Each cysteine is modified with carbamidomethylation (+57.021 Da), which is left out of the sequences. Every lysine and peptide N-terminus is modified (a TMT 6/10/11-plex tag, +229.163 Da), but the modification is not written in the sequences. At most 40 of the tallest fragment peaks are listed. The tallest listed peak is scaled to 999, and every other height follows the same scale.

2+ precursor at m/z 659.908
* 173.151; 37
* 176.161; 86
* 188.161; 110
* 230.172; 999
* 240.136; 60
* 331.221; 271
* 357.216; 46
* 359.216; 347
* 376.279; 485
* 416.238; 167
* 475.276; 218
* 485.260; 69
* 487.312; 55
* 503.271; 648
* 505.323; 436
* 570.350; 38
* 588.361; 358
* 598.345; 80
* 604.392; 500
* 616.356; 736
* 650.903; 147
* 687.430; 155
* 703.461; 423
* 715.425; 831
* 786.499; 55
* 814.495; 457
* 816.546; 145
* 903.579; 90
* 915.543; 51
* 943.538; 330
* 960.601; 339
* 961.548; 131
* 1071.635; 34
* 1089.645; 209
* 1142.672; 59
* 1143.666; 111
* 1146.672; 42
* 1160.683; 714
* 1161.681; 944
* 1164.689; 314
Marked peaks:
230.172 intact tag
715.425 b(5)
616.356 b(4)
503.271 b(3)
604.392 y(3)
376.279 y(1)
814.495 b(6)
505.323 y(2)
703.461 y(4)
588.361 a(4)
359.216 b(1)
960.601 y(7)
943.538 b(7)
331.221 a(1)
475.276 a(3)
416.238 b(2)
687.430 a(5)
650.903 precursor-H2O^2
816.546 y(5)
903.579 y(6)
598.345 b(4)-H2O
485.260 b(3)-H2O
487.312 y(2)-H2O
786.499 a(6)
915.543 a(7)
357.216 internal GSIV
Candidates, best first: {"EGSIVVEK": "very high, 99%"}
Intensity explained: 74%
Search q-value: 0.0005
Protein: Chaperonin GroEL (groEL, B8FNT7)
Taxon: Desulfitobacterium hafniense
Measured neutral mass: 1317.801 Da
Peptide ends: one end was not made by the enzyme

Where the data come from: Organism(s): Desulfitobacterium hafniense DCB-2. Recorded for this sample: strain: DCB-2; material: cells; extract: OFF-Gel peptide fraction; fraction: 02. Proteins were proteolysed with trypsin. Mass spectrometer Orbitrap Fusion Lumos, fragmentation HCD.